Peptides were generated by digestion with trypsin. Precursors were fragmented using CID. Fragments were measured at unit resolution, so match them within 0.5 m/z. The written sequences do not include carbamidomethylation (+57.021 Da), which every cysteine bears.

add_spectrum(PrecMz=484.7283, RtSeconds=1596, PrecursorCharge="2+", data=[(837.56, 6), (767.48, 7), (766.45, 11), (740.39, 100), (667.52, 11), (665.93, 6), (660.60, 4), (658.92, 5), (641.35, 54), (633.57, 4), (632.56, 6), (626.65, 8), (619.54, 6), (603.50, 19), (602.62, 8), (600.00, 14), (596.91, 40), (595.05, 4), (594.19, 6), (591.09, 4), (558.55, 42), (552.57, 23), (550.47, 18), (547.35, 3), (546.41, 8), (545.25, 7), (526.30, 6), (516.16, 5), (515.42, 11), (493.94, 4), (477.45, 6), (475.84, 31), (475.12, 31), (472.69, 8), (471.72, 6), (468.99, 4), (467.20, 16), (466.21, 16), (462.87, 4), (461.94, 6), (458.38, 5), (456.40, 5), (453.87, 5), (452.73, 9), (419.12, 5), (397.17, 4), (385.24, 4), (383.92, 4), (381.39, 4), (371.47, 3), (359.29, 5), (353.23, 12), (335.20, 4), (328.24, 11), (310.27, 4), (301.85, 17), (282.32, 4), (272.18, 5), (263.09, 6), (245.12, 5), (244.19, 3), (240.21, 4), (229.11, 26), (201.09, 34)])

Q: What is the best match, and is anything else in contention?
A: DLVDESYK
Confidence: 95%
Runners-up: n/a

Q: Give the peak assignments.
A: 201.09 is a(2) | 229.11 is b(2) | 328.24 is b(3) | 397.17 is y(3) | 475.84 is p-H2O(2+) | 526.30 is y(4) | 641.35 is y(5) | 740.39 is y(6)

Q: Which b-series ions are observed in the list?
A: b2 and b3.